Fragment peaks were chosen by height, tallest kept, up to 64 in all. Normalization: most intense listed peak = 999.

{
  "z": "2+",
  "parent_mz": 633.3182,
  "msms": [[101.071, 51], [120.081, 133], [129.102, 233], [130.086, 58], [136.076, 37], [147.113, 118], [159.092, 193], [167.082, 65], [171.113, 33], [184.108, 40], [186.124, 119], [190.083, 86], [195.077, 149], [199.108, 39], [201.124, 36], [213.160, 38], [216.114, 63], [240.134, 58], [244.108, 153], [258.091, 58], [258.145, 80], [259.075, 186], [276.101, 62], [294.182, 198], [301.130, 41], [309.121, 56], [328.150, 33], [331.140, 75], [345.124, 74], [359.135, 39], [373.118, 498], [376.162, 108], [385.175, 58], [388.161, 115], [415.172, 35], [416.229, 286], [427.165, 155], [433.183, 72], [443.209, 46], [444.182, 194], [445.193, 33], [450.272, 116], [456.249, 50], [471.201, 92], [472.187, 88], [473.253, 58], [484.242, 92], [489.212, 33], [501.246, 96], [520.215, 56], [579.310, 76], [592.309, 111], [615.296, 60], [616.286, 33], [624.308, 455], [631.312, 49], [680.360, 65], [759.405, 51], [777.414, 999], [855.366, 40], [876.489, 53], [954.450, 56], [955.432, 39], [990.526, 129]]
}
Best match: QM(ox)NVPTEGVFK
Confidence: 90%
Other possibilities: none found
Modified residues: oxidation on M2
Molecular formula: C55H88N14O18S
Monoisotopic mass: 1264.6122 Da
Precursor mass error: +7.6 ppm
Share of listed intensity explained: 58%
Cleavages seen: 8 of 10
Protein's organism: Burkholderia thailandensis
Neutral mass: 1264.622 Da
Order not fixed by the main ion series: Q1-M2, G8-V9
Fragment assignments:
  101.071 a1
  120.081 immonium F
  129.102 y1-H2O
  130.086 y1-NH3
  147.113 y1
  171.113 int PT-CO
  199.108 int PT
  258.091 b2-H2O
  259.075 b2-NH3
  276.101 b2
  294.182 y2
  328.150 int PTE
  373.118 b3-NH3
  385.175 int PTEG
  450.272 y4
  471.201 b4-H2O
  472.187 b4-NH3
  484.242 int PTEGV
  489.212 b4
  579.310 y5
  624.308 precursor-H2O++
  631.312 int PTEGVF
  680.360 y6
  759.405 y7-H2O
  777.414 y7
  855.366 b8-H2O
  876.489 y8
  990.526 y9

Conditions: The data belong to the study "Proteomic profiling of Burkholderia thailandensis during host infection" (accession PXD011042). The study's record names Homo sapiens and Burkholderia thailandensis. Experimental condition: extract: total lysate (input); fraction: gel band 9. Proteins were cut into peptides with trypsin. Acquired on Q Exactive.